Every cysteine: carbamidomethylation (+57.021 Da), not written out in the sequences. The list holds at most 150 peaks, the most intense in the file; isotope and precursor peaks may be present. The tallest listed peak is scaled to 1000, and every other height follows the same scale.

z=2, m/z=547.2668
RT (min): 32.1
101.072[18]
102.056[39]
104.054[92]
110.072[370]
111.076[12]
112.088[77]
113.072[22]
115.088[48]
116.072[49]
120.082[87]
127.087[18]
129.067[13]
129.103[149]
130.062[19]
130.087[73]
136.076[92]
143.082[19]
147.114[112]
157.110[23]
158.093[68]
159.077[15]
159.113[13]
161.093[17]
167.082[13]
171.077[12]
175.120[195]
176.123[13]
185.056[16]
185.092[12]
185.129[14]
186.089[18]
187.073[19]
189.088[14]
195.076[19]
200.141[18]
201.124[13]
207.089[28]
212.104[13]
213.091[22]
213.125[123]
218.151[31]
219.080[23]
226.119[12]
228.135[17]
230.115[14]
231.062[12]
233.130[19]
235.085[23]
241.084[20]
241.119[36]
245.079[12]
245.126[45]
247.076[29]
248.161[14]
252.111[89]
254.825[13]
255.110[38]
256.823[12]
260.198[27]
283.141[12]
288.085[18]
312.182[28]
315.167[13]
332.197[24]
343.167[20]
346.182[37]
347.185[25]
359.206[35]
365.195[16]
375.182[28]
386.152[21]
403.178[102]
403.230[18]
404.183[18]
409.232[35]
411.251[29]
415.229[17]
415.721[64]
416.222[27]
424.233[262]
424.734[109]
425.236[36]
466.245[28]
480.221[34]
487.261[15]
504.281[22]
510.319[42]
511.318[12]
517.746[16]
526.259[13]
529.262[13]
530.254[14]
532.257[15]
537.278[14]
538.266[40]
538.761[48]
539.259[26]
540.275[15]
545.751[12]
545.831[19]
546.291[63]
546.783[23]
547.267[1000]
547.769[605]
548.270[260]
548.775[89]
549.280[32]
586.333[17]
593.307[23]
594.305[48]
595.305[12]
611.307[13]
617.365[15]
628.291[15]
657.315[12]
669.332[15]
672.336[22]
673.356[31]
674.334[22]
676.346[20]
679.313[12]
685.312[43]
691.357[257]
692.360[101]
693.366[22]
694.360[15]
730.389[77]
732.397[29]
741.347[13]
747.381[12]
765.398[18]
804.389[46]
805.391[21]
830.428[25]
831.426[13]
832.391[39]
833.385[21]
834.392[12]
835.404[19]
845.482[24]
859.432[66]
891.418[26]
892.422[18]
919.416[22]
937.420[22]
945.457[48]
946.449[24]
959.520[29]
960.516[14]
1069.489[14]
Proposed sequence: MDRPGAGFSR (0.99)
Molecular formula: C45H72N16O14S
Calculated mass: 1092.5135 Da
Error: +5.1 ppm
Intensity explained: 56%
Taxon: Candida albicans
Neutral mass: 1092.519 Da
Ions assigned: {"104.054": "immonium M", "112.088": "immonium R-NH3", "120.082": "immonium F", "157.110": "y1-H2O", "158.093": "y1-NH3", "175.120": "y1", "176.123": "y1 iso1", "186.089": "internal GAG", "219.080": "a2", "226.119": "internal PGA", "245.126": "y2-NH3", "247.076": "b2", "283.141": "internal PGAG", "346.182": "y7++", "375.182": "a3", "386.152": "b3-NH3", "403.178": "b3", "404.183": "b3 iso1", "415.229": "y8-H2O++", "415.721": "y8-NH3++", "416.222": "y8-NH3++ iso1", "424.233": "y8++", "424.734": "y8++ iso1", "425.236": "y8++ iso2", "466.245": "y4", "537.278": "y5", "538.266": "parent-H2O++", "547.267": "parent++", "547.769": "parent++ iso1", "548.270": "parent++ iso2", "548.775": "parent++ iso3", "594.305": "y6", "595.305": "y6 iso1", "628.291": "b6", "657.315": "a7", "674.334": "y7-NH3", "685.312": "b7", "691.357": "y7", "692.360": "y7 iso1", "693.366": "y7 iso2", "830.428": "y8-NH3", "831.426": "y8-NH3 iso1", "891.418": "a9", "892.422": "a9 iso1", "919.416": "b9", "945.457": "y9-NH3"}

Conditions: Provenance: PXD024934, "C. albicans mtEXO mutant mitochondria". organism=Candida albicans. Experimental condition: material: isolated mitochondria; extract: FASP trypsin digest. Digestion: trypsin. Acquisition details: instrument LTQ Orbitrap Elite, fragmentation HCD.